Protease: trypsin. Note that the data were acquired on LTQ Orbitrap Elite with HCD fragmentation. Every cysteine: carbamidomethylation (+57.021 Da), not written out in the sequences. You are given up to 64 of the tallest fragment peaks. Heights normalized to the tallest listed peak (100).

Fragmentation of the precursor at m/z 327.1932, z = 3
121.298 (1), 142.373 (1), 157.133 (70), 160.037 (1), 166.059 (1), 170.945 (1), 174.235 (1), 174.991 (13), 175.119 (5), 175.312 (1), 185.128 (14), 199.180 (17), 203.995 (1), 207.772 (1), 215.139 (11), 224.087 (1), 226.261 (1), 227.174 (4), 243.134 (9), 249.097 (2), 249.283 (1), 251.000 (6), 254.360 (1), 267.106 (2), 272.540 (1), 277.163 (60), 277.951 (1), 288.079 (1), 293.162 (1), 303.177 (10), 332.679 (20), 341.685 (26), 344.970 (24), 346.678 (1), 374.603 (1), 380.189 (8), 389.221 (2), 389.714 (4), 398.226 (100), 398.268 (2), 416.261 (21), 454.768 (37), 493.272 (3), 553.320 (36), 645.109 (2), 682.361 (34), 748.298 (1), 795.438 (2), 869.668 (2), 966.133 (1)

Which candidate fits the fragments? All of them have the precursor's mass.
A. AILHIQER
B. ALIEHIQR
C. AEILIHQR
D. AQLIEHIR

It is B, ALIEHIQR. Totals of matched b and y ions: 7 for A, 11 for B, 5 for C and 2 for D.

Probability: 99%
Fragment matches: 398.226 (y6(2+)), 157.133 (a2), 277.163 (y4(2+)), 454.768 (y7(2+)), 553.320 (y4), 682.361 (y5), 341.685 (y5(2+)), 416.261 (y3), 332.679 (y5-H2O(2+)), 199.180 (internal LI-CO), 185.128 (b2), 215.139 (internal IE-CO), 303.177 (y2), 243.134 (internal IE), 380.189 (internal IEH), 175.119 (y1), 227.174 (internal LI), 389.714 (y6-NH3(2+)), 493.272 (internal LIEH), 389.221 (y6-H2O(2+)), 249.097 (internal EH-H2O), 795.438 (y6), 267.106 (internal EH)